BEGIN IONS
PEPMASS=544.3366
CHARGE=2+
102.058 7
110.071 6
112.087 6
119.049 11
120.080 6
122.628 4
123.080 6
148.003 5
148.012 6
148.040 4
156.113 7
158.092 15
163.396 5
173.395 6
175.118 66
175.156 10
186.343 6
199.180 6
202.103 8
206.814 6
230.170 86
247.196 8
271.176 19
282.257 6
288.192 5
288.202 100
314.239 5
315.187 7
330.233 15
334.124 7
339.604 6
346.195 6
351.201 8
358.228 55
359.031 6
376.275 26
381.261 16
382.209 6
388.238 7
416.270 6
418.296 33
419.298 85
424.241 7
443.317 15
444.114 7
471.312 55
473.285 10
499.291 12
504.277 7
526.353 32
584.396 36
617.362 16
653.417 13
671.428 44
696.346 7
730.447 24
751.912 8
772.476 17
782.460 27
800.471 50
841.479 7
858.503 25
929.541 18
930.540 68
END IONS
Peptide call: [+229.1629]-QIISELR (prob. 99%)
PTMs: a TMT 6/10/11-plex tag on the N-terminus
Molecular formula: C45[13C]4H87N12[15N]O14
Share of listed intensity explained: 55%
Bond coverage: 6 of 6
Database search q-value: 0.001
From protein: Cytochrome P450 7B1 (Cyp7b1, Q60991)
Location: 205-211
Organism: Mus musculus
Matched peaks:
112.087  R-NH3 immonium
158.092  y_1-NH3+
175.118  y_1+
230.170  tag ion
271.176  y_2-NH3+
288.202  y_2+
330.233  a_1+
358.228  b_1+
443.317  a_2+
471.312  b_2+
504.277  y_4+
584.396  b_3+
617.362  y_5+
653.417  b_4-H2O+
671.428  b_4+
730.447  y_6+
772.476  a_5+
782.460  b_5-H2O+
800.471  b_5+

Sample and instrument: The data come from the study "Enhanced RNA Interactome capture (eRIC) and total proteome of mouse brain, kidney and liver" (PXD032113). Taxonomy: Mus musculus. The sample: strain: C57BL/6J; genotype: wild type. The protein sample was treated with trypsin for digestion. MS instrument: Orbitrap Fusion Lumos.